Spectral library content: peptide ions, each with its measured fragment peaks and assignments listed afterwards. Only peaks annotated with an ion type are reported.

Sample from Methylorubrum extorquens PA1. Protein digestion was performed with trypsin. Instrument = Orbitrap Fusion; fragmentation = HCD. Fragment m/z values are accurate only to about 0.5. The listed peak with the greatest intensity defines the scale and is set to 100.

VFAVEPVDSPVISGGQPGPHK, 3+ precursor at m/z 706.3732
(120.22, 30%) [Imm-F]
(219.16, 59%) [a2]
(229.04, 11%) [b2-H2O]
(247.10, 61%) [b2]
(318.07, 66%) [b3]
(381.26, 10%) [y3]
(389.26, 18%) [y8++ or a4]
(399.14, 26%) [b4-H2O]
(417.34, 8%) [b4]
(438.19, 8%) [y4]
(518.43, 11%) [a5 or y5-NH3]
(535.38, 51%) [y5]
(567.70, 9%) [y17+++]
(587.43, 10%) [y12++]
(688.41, 14%) [y14++]
(777.59, 42%) [y8]
(786.62, 100%) [y16++]
(842.08, 42%) [y17-H2O++]
(851.04, 16%) [y17++]
(864.49, 50%) [y9]
(865.48, 11%) [y9 iso1]
(936.19, 14%) [y19++]
(944.49, 9%) [b9]
(977.55, 23%) [y10]
(1173.78, 44%) [y12]
(1174.80, 12%) [y12 iso1]
(1260.76, 10%) [y13]
(1375.75, 14%) [y14]
How sure: high, 99%

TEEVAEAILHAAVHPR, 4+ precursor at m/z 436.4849
(157.12, 12%) [y1-H2O]
(175.21, 13%) [y1]
(203.06, 84%) [a2]
(231.05, 46%) [b2]
(272.11, 55%) [y2]
(360.08, 15%) [b3]
(394.14, 43%) [y7++]
(409.26, 19%) [y3]
(450.83, 42%) [y8++]
(507.26, 16%) [y9++]
(508.20, 23%) [y4]
(530.17, 27%) [b5]
(543.15, 100%) [y10++]
(579.34, 39%) [y5]
(580.36, 15%) [y5 iso1]
(598.51, 26%) [y11-H2O++]
(607.58, 28%) [y11++]
(643.14, 33%) [y12++]
(650.43, 63%) [y6]
(651.45, 27%) [y6 iso1]
(787.47, 36%) [y7]
(788.51, 17%) [y7 iso1]
(900.61, 16%) [y8]
How sure: high, 99%